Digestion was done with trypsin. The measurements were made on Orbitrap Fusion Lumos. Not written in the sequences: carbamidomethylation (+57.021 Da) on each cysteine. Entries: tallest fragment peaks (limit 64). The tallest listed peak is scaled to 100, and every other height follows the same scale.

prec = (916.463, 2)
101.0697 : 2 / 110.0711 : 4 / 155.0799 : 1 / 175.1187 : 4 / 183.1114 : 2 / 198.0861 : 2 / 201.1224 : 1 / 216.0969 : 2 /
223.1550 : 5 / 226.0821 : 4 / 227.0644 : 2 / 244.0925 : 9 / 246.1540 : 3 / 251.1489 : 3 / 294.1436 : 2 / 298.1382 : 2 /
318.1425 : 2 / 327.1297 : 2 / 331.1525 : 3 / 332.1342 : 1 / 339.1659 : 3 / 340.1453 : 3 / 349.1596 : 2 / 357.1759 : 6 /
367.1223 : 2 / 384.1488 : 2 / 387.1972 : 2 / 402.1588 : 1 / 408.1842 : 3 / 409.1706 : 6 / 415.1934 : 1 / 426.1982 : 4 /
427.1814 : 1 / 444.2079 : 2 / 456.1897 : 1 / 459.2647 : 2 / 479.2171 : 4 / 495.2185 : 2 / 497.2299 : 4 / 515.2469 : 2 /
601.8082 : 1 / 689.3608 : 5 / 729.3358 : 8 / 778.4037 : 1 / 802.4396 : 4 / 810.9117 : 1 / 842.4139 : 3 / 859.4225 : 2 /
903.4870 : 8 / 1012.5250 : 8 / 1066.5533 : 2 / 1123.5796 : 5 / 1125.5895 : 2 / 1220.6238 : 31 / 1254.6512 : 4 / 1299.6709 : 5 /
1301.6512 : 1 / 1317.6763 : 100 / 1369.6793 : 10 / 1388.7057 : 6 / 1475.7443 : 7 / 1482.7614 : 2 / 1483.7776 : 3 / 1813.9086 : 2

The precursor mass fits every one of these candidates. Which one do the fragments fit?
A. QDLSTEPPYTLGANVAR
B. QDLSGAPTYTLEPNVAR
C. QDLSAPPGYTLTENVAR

QDLSAPPGYTLTENVAR, labeled C.

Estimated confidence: 0.99
Fragment ions: 101.0697 [a1], 155.0799 [int. PG], 175.1187 [y1], 183.1114 [int. LS-H2O], 201.1224 [int. LS], 216.0969 [a2], 226.0821 [b2-H2O], 227.0644 [b2-NH3], 244.0925 [b2], 246.1540 [y2], 318.1425 [int. PGY], 339.1659 [b3-H2O], 340.1453 [b3-NH3], 357.1759 [b3], 415.1934 [int. PPGY], 426.1982 [b4-H2O], 427.1814 [b4-NH3], 444.2079 [b4], 459.2647 [y4], 497.2299 [b5-H2O], 515.2469 [b5], 601.8082 [y11-H2O 2+], 689.3608 [y6], 802.4396 [y7], 903.4870 [y8], 1066.5533 [y9], 1123.5796 [y10], 1220.6238 [y11], 1299.6709 [y12-H2O], 1317.6763 [y12], 1388.7057 [y13], 1475.7443 [y14]